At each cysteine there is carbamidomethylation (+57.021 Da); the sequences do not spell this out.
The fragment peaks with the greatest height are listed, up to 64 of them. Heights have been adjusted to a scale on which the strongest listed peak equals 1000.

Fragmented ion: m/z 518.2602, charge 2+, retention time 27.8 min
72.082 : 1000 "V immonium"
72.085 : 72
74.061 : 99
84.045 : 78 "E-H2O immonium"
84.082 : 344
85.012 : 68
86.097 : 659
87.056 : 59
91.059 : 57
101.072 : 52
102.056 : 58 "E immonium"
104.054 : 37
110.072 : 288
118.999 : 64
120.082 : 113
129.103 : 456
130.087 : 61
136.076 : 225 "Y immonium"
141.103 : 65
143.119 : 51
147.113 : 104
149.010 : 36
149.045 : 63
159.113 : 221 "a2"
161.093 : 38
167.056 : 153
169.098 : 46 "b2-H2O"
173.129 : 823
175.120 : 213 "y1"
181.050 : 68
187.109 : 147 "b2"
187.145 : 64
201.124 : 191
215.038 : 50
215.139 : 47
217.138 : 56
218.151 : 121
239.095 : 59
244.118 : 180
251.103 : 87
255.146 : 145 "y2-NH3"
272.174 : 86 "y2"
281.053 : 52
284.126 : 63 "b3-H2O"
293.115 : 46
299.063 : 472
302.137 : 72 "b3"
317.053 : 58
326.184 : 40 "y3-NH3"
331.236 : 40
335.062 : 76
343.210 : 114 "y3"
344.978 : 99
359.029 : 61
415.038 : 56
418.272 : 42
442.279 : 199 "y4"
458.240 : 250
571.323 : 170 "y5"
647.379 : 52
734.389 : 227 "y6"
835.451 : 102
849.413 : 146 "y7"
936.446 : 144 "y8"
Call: VSDYEVAPR
Reliability: 0.99
Modifications: none | Formula: C45H70N12O16 | Calculated monoisotopic mass: 1034.5033 Da | Matched intensity: 36% | Bond coverage: 8 of 8 | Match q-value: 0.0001 | Protein match: Putative NAD(P) oxidoreductase, FAD-containing subunit (KsCSTR_10300, Q1PYR5) | Protein's organism: Kuenenia stuttgartiensis | Stretches of unproven order: none

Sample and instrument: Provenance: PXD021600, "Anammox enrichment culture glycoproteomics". The study's record names Candidatus Kuenenia stuttgartensis and Candidatus Brocadia sapporoensis. Experimental condition: material: enrichment culture biomass. The proteins were cleaved with trypsin. Acquisition: HCD on Q Exactive.